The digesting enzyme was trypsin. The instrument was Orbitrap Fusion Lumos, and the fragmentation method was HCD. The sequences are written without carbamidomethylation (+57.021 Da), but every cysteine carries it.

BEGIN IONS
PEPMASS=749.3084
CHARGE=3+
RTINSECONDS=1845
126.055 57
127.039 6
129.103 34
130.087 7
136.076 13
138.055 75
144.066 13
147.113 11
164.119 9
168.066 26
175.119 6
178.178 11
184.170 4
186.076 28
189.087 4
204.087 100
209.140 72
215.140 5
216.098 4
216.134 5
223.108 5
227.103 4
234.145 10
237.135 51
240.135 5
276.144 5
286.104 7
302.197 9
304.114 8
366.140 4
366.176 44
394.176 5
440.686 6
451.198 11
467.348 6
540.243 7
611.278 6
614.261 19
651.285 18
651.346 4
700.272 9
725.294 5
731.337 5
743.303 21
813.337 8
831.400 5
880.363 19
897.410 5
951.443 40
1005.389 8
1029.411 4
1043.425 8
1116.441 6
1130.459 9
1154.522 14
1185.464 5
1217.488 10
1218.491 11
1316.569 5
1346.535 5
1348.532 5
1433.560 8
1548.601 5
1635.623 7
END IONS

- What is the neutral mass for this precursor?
  Take the m/z, subtract 1.00728, multiply what remains by 3, and you get 2244.903 Da.

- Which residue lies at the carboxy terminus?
  Lysine (K)

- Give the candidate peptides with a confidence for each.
  HVTSN(deam)ASDSESSYHEYGCSK
Confidence: 95%
Also possible: none in contention

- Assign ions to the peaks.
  {"209.14": "a2", "237.14": "b2", "129.10": "y1-H2O", "743.30": "y6", "880.36": "y7", "614.26": "y5", "136.08": "Y immonium", "451.20": "y4", "147.11": "y1", "1218.49": "y10 isotope", "234.15": "y2", "1217.49": "y10", "1130.46": "y9", "304.11": "internal-TSN(deam)", "1043.43": "y8", "1005.39": "y18++", "813.34": "b8", "1433.56": "y12", "1635.62": "y14", "286.10": "internal-TSN(deam)-H2O", "130.09": "y1-NH3", "540.24": "b5", "611.28": "b6", "440.69": "y7++", "1116.44": "b11", "725.29": "y6-H2O", "1185.46": "b12-H2O", "394.18": "y3", "216.13": "y2-H2O", "1348.53": "b13-H2O", "1346.54": "y11", "1548.60": "y13", "1029.41": "b10"}

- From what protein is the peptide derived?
  Disks large homolog 1 (Dlg1, E9Q9H0, Mus musculus), residues 682 to 701.

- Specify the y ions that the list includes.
  y1, y2, y3, y4, y5, y6, y7, y8, y9, y10, y11, y12, y13, y14 and y18.

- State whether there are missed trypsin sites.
  No missed cleavages.

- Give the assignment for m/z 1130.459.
  You are looking at y9 at m/z 1130.459, which corresponds to the last 9 residues (SYHEYGCSK), charge 1+.